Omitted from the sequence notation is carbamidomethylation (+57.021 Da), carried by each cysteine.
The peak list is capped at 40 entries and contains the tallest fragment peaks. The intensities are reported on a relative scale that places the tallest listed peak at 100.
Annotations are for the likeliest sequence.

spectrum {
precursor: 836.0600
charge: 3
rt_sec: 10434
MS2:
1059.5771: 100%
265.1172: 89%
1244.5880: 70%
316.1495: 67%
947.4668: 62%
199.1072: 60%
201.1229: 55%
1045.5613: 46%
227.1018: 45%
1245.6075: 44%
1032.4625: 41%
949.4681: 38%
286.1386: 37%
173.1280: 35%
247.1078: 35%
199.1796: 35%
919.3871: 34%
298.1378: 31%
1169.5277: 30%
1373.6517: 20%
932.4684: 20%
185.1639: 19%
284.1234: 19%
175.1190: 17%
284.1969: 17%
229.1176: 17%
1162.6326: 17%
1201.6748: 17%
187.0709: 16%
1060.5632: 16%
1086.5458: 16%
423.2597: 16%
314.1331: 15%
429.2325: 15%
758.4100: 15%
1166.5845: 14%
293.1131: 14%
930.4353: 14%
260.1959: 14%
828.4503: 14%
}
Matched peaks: 175.12 [y1], 919.39 [y8], 1032.46 [y9], 1169.53 [y10], 201.12 [b2], 316.15 [b3], 429.23 [b4], 265.12 [y5-18^2+], 298.14 [b3-18], 173.13 [a2]
Proposed sequence: ISDLISSITQDYHLDEQDAEGR at M+1
Assignment confidence: 0.85
Modifications: none
Chemical formula: C105H165N29O42
Matched intensity: 32%
Protein match: Keratinocyte differentiation factor 1 (KDF1, Q8NAX2)
Protein positions: 275-296
Species: Homo sapiens
Observed mass: 2505.158 Da (M+1 peak)
Residues whose order the peaks leave open: I1-S2, I5-Y12, D15-G21

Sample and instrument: Taxon: Homo sapiens. Recorded for this sample: material: colon mucosa biopsy (sigmoid); clinical group: ulcerative colitis (non-inflamed tissue); method: nanoLC C18, Q Exactive Plus, positive DDA, label-free. The proteins underwent trypsin digestion. Fragmentation was done with HCD.